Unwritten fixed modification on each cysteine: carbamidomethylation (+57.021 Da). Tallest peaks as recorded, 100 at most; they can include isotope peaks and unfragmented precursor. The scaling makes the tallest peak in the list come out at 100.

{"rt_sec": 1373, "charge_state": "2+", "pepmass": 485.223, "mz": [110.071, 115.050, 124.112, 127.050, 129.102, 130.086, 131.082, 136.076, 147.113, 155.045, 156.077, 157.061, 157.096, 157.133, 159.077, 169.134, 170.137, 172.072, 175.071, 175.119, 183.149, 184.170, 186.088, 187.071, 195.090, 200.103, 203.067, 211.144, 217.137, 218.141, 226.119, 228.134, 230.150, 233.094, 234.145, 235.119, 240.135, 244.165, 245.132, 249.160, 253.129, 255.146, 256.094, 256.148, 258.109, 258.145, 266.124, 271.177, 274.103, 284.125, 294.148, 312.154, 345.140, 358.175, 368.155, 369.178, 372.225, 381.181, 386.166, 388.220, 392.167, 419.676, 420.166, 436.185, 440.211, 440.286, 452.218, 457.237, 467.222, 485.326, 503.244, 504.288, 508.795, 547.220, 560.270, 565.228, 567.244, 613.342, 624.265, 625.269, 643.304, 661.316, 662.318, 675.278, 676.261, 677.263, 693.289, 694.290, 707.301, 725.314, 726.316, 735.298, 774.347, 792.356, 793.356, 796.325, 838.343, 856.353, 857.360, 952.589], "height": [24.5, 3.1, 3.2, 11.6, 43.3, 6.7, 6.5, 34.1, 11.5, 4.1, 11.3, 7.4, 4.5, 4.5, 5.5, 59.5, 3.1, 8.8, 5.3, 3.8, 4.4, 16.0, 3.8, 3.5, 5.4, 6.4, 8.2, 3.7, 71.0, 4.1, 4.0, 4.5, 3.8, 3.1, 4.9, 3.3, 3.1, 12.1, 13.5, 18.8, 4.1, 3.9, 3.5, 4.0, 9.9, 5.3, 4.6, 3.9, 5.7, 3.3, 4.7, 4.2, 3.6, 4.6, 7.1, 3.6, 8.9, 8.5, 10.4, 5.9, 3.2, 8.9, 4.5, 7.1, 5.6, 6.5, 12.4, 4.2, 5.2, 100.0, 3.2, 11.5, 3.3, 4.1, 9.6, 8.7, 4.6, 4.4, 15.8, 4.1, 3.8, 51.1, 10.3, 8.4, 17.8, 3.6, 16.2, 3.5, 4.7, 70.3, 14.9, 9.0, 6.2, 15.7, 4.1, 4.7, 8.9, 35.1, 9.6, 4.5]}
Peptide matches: {"IMTGDAM[Oxidation]SK": 0.99}
Share of listed intensity explained: 43%
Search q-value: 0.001
Source protein: Coactosin-like protein (cotl1, Q6PFT7)
Residues: 64-72
Species: Danio rerio
Observed mass: 968.431 Da
Stretches of unproven order: none
Labelled peaks: 129.102 -> y1-H2O, 130.086 -> y1-NH3, 147.113 -> y1, 217.137 -> a2, 218.141 -> a2 isotope, 234.145 -> y2, 245.132 -> b2, 256.094 -> int. TGD-H2O, 274.103 -> int. TGD, 284.125 -> y5++, 345.140 -> int. TGDA, 381.181 -> y3, 388.220 -> y4-CH4SO, 419.676 -> y8-H2O++, 420.166 -> y8-NH3++, 452.218 -> y4, 503.244 -> y5-CH4SO, 560.270 -> y6-CH4SO, 567.244 -> y5, 624.265 -> y6, 625.269 -> y6 isotope, 661.316 -> y7-CH4SO, 662.318 -> y7-CH4SO isotope, 707.301 -> y7-H2O, 725.314 -> y7, 726.316 -> y7 isotope, 792.356 -> y8-CH4SO, 793.356 -> y8-CH4SO isotope, 838.343 -> y8-H2O, 856.353 -> y8, 857.360 -> y8 isotope

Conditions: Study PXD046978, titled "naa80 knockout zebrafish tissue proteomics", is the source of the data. Material from Danio rerio was analysed. Experimental condition: material: gut; genotype: wild type. Digestion: trypsin. MS2 spectra: HCD, acquired on Orbitrap Exploris 480.